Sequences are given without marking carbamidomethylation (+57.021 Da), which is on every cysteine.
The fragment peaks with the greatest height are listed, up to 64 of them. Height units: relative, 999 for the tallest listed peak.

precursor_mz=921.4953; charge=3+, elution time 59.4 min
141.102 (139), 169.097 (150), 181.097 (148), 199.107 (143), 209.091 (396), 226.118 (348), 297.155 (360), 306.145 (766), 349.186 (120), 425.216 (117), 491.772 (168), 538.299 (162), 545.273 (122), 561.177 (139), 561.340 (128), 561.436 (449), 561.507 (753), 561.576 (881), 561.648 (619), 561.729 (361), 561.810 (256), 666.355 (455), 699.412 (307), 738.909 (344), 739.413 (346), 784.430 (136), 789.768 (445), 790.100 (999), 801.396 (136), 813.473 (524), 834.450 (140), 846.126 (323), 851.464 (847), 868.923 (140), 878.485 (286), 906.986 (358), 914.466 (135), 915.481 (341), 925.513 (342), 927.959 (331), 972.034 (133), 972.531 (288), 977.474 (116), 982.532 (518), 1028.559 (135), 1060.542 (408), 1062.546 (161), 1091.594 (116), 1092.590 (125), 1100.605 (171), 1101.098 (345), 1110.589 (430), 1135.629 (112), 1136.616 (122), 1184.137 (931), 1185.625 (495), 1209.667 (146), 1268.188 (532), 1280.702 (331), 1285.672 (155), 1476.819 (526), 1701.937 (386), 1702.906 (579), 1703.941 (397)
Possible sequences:
* EPPAPAQQLQPQPVAVQGPEPARVEK selected as M+1 [strong, 90%]
PTMs: none; Calculated monoisotopic mass: 2760.4559 Da; Matched intensity: 57%; Bond coverage: 13 of 25; Taxon: Homo sapiens
Ions assigned:
- int PA-CO, 141.102
- int PA, 169.097
- a2, 199.107
- b2-H2O, 209.091
- int QP, 226.118
- int PAQ, 297.155
- b3-H2O, 306.145
- int PAQQ, 425.216
- y9++, 491.772
- int PAQQL, 538.299
- b6-H2O, 545.273
- int PAQQLQ, 666.355
- y6, 699.412
- y14++, 738.909
- y14++ iso1, 739.413
- b8-H2O, 801.396
- y16++, 851.464
- y17-NH3++, 906.986
- b9-H2O, 914.466
- y17++, 915.481
- y8, 925.513
- y18++, 972.034
- y18++ iso1, 972.531
- y9, 982.532
- b10, 1060.542
- y20-NH3++, 1091.594
- y10-H2O, 1092.590
- y10, 1110.589
- y21++, 1135.629
- y22++, 1184.137
- b23-NH3++, 1185.625
- y11, 1209.667
- y24++, 1268.188
- y12, 1280.702
- b12, 1285.672
- y14, 1476.819
- y16, 1701.937

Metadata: Organism: Homo sapiens. The peptides come from proteins digested with trypsin. The experiment used HCD for fragmentation.